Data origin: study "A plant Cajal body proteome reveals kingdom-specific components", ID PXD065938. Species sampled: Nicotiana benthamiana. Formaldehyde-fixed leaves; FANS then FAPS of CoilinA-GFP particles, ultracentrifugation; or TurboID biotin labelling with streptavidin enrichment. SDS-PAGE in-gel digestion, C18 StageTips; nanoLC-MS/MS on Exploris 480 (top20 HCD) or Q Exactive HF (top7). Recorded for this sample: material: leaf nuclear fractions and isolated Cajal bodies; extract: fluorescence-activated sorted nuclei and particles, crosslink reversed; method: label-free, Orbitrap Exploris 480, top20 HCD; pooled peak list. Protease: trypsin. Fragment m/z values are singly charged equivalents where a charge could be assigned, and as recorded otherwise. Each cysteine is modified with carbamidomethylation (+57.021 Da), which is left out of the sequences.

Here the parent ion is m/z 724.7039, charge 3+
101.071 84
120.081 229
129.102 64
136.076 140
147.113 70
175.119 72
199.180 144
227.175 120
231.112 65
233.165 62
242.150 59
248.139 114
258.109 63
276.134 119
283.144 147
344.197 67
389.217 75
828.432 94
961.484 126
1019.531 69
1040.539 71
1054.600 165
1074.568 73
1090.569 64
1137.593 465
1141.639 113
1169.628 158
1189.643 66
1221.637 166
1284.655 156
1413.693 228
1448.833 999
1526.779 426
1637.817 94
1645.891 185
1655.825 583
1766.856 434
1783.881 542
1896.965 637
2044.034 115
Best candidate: QFIQELEDDILPAEAERR
Reliability: secure
Calculated monoisotopic mass: 2171.0859 Da; Precursor error: +1.8 ppm; Backbone bonds with an ion: 11 of 17; Order not fixed by the main ion series: P12-R17
Fragment ions:
- 1896.97: y16
- 1655.83: y14
- 1783.88: y15
- 1766.86: y15-NH3
- 1526.78: y13
- 120.08: Imm-F
- 1413.69: y12
- 1054.60: y9
- 1169.63: y10
- 1284.66: y11
- 199.18: int IL-CO
- 227.18: int IL
- 276.13: b2
- 2044.03: y17
- 248.14: a2
- 1637.82: y14-H2O
- 828.43: y7
- 101.07: a1
- 389.22: b3
- 175.12: y1
- 258.11: int QE
- 242.15: int IQ